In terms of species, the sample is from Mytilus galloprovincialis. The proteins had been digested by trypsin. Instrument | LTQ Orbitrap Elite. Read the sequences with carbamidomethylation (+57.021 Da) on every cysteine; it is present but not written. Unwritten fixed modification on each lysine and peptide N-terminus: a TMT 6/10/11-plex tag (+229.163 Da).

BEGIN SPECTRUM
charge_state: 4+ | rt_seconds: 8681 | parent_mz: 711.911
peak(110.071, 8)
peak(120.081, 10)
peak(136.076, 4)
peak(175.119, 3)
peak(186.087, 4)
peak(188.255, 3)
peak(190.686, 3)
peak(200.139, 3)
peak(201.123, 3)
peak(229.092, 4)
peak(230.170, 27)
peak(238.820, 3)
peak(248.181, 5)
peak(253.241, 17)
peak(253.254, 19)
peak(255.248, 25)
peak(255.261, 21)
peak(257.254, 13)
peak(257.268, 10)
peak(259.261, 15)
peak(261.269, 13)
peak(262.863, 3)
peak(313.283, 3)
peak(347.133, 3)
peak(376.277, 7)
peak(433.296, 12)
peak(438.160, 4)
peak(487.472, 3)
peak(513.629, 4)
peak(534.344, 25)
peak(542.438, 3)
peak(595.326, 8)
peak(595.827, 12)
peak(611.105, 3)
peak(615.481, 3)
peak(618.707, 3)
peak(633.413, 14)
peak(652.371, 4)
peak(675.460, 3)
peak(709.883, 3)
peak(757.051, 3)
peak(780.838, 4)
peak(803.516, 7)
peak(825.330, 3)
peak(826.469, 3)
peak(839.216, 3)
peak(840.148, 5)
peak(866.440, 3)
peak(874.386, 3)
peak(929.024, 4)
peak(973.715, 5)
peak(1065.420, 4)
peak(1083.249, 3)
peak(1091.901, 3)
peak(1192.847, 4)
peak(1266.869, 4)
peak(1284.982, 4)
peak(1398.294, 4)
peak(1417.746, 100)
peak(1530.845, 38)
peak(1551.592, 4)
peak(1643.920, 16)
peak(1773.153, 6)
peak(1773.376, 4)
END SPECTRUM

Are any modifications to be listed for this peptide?
Negative.

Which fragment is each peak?
y1: 376.28
y2: 433.30
y3: 534.34
y4: 633.41
y6: 803.52
b7 2+: 595.33
b9: 1417.75
b10: 1530.85
b11: 1643.92
b13 2+: 929.02
int(NA): 186.09
int(VT): 201.12
int(NN): 229.09
whole tag: 230.17

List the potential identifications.
TKEEAGDIDILVNNAGIVTGK [99%]